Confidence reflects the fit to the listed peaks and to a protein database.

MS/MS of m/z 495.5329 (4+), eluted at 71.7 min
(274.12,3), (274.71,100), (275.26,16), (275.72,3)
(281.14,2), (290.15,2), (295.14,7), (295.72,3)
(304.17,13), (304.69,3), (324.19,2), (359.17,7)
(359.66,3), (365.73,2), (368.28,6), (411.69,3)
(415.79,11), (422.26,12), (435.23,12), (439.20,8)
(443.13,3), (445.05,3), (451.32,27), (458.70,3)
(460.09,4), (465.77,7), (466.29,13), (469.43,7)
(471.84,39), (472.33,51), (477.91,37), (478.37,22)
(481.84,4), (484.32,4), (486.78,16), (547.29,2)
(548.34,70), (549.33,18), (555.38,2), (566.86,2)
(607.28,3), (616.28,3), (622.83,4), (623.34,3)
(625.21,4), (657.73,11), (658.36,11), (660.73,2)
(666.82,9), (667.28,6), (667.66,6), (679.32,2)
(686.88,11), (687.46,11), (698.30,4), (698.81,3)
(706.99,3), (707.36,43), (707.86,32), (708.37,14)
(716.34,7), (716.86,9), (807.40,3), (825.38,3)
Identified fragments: 274.71 = y2²⁺ | 451.32 = y1 | 478.37 = a2 | 548.34 = y2 | 549.33 = y2 M+1 | 666.82 = b9²⁺ | 686.88 = y9²⁺ | 707.36 = b10-H2O²⁺ or a4 | 716.86 = b10²⁺
Possible sequences:
1. [TMTpro]-NSTQSYFVTVPK[TMTpro], 0.90
Formula: C78[13C]14H145N17[15N]4O26; Calculated mass: 1978.1021 Da; Precursor error: +0.2 ppm; Backbone bonds with an ion: 4 of 11; Protein match: Outer membrane stress sensor protease DegS (KY5_2774, A0A291Q840); Protein positions: 787-798

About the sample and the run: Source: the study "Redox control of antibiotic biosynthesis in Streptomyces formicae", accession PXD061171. This sample is of Streptomyces formicae origin. The sample: material: whole-cell biomass; medium: SFM agar; time: 5 days growth. Proteins were subjected to digestion with trypsin. Tandem mass spectra were obtained on Orbitrap Eclipse by means of CID fragmentation. Fragment masses are of low resolution, good to about 0.5 m/z.